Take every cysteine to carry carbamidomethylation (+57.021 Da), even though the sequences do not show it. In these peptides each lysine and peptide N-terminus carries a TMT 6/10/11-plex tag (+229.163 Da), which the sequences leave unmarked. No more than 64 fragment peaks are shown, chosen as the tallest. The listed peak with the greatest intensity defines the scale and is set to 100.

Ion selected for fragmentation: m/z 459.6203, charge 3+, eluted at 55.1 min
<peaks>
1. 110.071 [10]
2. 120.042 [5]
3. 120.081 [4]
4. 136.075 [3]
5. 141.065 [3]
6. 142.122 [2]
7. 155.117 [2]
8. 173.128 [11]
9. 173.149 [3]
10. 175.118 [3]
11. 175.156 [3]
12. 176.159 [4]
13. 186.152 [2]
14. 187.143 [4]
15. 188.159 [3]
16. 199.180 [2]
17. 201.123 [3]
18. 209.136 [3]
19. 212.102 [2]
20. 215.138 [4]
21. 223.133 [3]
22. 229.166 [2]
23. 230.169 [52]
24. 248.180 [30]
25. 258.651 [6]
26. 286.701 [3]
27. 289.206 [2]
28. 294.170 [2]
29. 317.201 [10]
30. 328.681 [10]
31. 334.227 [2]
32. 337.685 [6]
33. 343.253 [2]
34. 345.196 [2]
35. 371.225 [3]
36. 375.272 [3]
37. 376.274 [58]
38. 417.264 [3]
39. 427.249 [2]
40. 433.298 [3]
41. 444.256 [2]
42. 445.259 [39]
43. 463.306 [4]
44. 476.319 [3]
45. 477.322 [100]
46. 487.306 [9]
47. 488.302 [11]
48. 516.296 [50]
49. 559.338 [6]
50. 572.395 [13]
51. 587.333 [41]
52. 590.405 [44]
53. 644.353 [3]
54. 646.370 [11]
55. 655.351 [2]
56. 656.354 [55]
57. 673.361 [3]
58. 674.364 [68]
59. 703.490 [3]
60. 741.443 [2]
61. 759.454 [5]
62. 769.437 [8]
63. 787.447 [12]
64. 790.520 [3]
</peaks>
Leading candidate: SQAASILTK
Estimated confidence: confident
Calculated monoisotopic mass: 1375.8441 Da; Precursor error: -3.6 ppm; Share of listed intensity explained: 80%; Bonds covered: 8 of 8; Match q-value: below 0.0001; Species: Mus musculus; Residues the ladder does not order: none
Peak labels:
477.32,y2
674.36,b5
376.27,y1
656.35,b5-H2O
230.17,tag ion
516.30,b3
590.41,y3
587.33,b4
445.26,b2
572.40,y3-H2O
787.45,b6
646.37,a5
173.13,int SI-CO
488.30,a3
317.20,b1
769.44,b6-H2O
559.34,a4
759.45,a6
215.14,int LT
187.14,int LT-CO
417.26,a2
286.70,y3-H2O(2+)
201.12,int SI
790.52,y5
703.49,y4
427.25,b2-H2O
289.21,a1

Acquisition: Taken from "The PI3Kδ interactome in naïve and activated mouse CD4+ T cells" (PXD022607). The analysed material came from Mus musculus. Sample conditions: material: CD4+ T cell blasts; extract: streptavidin affinity purification; mixed: p110δ-AviTag vs control pull-down, unstimulated vs TCR-stimulated. The digest was prepared with trypsin. Instrument = Q Exactive Plus; fragmentation = HCD.